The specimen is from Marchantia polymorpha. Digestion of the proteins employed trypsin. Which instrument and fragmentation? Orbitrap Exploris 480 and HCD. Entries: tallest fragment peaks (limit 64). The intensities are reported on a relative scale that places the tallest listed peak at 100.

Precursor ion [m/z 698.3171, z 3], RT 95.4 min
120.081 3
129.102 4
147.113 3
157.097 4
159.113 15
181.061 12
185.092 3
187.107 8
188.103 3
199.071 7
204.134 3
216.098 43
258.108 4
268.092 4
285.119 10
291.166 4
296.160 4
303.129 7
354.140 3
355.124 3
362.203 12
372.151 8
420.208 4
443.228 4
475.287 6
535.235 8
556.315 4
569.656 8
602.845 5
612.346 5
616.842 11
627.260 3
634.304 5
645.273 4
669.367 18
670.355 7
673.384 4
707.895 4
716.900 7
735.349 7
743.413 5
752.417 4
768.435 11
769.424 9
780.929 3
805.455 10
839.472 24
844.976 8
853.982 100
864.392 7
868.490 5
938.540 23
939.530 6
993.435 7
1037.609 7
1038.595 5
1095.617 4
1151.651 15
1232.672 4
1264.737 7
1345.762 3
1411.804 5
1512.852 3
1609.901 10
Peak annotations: y1+ +K at 147.113 | y3+ +GS at 291.166 | y4+ +E at 420.208 | y5+ +D at 535.235 | y6+ +V at 634.304 | y7+ +T at 735.349 | y8+ +E at 864.392 | y9+ +E at 993.435 | b2+ +SV at 187.107 | b6+ at 645.273 | y1-H2O+ at 129.102 | b6-H2O+ at 627.260 | a2+ at 159.113
Plausible peptides:
1) SVEDDVVAADVEETVDEGSK (confidence 90%)
Mods: none | Mass error: -1.8 ppm | Source protein: RNA helicase (AXG93_1467s1250, A0A176WLM4) | Protein positions: 23-42 | Organism: Marchantia polymorpha | Residues whose order the peaks leave open: S1-V2, E3-V6, V7-V11, G18-S19